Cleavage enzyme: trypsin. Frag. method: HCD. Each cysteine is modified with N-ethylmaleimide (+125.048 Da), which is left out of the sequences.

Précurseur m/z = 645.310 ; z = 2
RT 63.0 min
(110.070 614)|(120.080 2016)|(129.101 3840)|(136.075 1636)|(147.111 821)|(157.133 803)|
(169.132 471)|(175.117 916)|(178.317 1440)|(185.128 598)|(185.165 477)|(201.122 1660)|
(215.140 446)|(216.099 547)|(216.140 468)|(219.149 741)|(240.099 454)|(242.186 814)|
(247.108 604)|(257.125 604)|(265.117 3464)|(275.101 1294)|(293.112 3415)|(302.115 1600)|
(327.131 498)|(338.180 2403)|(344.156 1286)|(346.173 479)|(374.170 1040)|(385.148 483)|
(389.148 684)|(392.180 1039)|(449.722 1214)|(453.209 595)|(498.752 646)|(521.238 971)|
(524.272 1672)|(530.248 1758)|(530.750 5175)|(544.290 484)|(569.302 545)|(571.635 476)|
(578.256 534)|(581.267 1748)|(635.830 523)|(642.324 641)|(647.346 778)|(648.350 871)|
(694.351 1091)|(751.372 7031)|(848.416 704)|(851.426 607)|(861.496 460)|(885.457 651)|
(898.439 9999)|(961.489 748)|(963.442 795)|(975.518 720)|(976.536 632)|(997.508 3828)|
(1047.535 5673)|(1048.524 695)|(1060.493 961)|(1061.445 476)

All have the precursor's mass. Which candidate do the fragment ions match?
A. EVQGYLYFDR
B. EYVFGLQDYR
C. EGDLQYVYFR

(B)

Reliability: secure, 99%
Fragment annotation:
120.080  imm(F)
136.075  imm(Y)
175.117  y1+
265.117  a2+
275.101  b2-H2O+
293.112  b2+
338.180  y2+
374.170  b3-H2O+
392.180  b3+
449.722  y7++
453.209  y3+
521.238  b4-H2O+
578.256  b5-H2O+
581.267  y4+
694.351  y5+
751.372  y6+
898.439  y7+
997.508  y8+